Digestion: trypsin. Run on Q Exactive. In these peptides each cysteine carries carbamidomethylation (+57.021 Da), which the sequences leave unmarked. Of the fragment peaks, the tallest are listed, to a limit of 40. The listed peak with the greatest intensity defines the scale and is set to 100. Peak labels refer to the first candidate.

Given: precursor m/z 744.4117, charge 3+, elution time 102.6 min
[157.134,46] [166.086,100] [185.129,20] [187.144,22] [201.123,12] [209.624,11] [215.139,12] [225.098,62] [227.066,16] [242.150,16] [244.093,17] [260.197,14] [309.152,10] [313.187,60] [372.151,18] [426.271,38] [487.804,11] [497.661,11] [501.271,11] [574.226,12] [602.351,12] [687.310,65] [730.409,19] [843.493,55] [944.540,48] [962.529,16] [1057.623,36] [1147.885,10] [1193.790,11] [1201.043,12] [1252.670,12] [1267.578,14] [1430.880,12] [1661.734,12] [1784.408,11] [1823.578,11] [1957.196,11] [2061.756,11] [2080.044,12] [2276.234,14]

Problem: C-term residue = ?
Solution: Lysine, K.

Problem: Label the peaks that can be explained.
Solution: 313.187 = b3, 843.493 = y7, 944.540 = y8, 157.134 = a2, 426.271 = b4, 1057.623 = y9, 185.129 = b2, 730.409 = y6, 372.151 = int QDQ, 260.197 = y2, 602.351 = y5

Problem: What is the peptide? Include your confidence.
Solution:
1. AIQLLYEDEVITLQDQVLK - 99%

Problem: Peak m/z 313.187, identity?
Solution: The signal at m/z 313.187 is annotated b3: the first 3 residues (AIQ), charge 1+.